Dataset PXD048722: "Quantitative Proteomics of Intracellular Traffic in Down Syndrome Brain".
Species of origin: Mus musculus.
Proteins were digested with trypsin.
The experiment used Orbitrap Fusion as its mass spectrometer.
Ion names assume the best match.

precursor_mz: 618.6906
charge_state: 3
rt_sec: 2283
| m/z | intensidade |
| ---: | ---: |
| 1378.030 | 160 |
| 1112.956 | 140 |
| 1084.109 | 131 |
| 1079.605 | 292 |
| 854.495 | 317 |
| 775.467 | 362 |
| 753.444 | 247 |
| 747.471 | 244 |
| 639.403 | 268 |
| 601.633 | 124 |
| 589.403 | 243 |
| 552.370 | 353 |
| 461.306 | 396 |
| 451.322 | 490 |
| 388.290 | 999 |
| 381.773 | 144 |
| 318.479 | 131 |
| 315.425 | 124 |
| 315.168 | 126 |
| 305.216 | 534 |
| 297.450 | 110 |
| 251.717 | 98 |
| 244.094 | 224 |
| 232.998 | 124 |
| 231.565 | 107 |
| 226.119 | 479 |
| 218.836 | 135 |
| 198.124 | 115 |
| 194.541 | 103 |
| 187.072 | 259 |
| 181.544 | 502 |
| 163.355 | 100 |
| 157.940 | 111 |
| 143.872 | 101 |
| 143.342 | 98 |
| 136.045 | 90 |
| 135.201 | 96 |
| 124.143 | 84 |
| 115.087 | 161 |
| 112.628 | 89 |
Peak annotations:
| m/z | ion |
|---|---|
| 451.322 | y1 |
| 552.370 | y2 |
| 639.403 | y3 |
| 753.444 | y4 |
| 854.495 | y5 |
| 1079.605 | y7 |
| 187.072 | b2 |
| 244.094 | b3 |
| 775.467 | b5 |
| 747.471 | a5 |
| 589.403 | internal GVK[TMTpro] |
| 305.216 | cleaved tag |
Rank 1: ADGVK[TMTpro]PQTNSTK[TMTpro]
Assignment confidence: 99%
Formula: C67[13C]14H138N18[15N]4O26; Calculated mass: 1853.0504 Da; Mass error: -0.2 ppm; Share of listed intensity explained: 43%; Bonds covered: 8 of 11; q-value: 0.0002; Protein match: Calcium/calmodulin-dependent protein kinase type II subunit beta (Camk2b, P28652); Protein's organism: Mus musculus; Observed mass: 1853.050 Da